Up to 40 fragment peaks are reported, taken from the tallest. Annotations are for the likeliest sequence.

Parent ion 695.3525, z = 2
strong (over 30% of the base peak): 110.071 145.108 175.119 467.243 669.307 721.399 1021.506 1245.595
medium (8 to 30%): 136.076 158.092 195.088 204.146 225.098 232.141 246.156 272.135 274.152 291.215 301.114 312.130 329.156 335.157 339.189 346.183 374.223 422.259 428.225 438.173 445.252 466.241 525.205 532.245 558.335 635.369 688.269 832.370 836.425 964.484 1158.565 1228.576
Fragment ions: 175.119 = y1 +R; 346.183 = y3 +GN; 445.252 = y4 +V; 558.335 = y5 +L; 721.399 = y6 +Y; 836.425 = y7 +D; 964.484 = y8 +Q; 1021.506 = y9 +G; 1158.565 = y10 +H; 232.141 = b1 +(itraq4)-S; 669.307 = b5; 335.157 = b5++; 832.370 = b6 +Y; 158.092 = y1-NH3; 272.135 = y2-NH3; 329.156 = y3-NH3; 428.225 = y4-NH3; 204.146 = a1; 195.088 = internal-HG; 301.114 = internal-GQD; 438.173 = internal-HGQD; 110.071 = Imm-H; 136.076 = Imm-Y; 145.108 = cleaved tag
What it could be:
1. (itraq4)-SHGQDYLVGNR	99%
Mods: an iTRAQ 4-plex tag on the N-terminus; Molecular formula: C56[13C]3H92N19[15N]O19; Calculated monoisotopic mass: 1388.6919 Da; Mass error: -1.0 ppm; Intensity explained: 70%; Order not shown by the fragments: G9-N10

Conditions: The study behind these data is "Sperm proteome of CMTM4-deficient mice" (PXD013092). Source organism: Mus musculus. Proteolytic enzyme: trypsin. Acquired on Q Exactive.